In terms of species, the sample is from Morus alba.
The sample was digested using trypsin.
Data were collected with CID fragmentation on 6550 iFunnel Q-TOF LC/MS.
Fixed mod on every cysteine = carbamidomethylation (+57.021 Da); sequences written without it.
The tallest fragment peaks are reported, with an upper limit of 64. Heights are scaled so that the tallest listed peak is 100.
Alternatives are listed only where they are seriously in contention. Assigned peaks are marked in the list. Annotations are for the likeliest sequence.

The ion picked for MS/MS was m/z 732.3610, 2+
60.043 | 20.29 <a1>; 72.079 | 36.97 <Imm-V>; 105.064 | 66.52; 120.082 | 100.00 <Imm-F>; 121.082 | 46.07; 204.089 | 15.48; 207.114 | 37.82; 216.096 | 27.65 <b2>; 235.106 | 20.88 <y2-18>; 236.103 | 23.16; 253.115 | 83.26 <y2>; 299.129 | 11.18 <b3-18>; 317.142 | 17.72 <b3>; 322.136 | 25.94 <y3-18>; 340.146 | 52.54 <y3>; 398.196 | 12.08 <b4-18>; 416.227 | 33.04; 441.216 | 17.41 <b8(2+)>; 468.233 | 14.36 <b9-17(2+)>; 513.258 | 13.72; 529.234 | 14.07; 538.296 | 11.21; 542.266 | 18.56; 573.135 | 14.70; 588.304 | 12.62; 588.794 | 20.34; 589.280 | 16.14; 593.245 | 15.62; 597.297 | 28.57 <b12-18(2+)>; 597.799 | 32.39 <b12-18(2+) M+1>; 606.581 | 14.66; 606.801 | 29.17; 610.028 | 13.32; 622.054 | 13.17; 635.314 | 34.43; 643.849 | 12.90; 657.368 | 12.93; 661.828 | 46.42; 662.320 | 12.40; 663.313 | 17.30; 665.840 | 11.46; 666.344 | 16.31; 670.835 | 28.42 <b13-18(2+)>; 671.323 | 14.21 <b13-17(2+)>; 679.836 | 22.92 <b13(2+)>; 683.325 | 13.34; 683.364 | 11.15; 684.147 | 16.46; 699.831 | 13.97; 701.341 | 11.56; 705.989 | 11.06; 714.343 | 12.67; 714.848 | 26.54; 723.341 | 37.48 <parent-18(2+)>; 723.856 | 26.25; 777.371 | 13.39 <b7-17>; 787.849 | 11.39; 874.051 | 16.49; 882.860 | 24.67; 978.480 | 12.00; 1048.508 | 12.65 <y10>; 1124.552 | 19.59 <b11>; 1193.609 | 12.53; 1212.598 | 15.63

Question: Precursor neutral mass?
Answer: 1462.707 Da, calculated as (m/z − 1.00728) × 2.

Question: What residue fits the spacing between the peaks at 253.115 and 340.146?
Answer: The distance between the peaks is 87.031, which fits the residue mass of serine (S), 87.032.

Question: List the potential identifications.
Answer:
1. SQTVQLHSATASFS (99%)

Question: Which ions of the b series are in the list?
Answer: b2, b3, b8, b11 and b13.

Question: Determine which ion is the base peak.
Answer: m/z 120.082 is assigned as Imm-F, that is, the immonium ion of phenylalanine.

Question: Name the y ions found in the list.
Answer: y2, y3 and y10.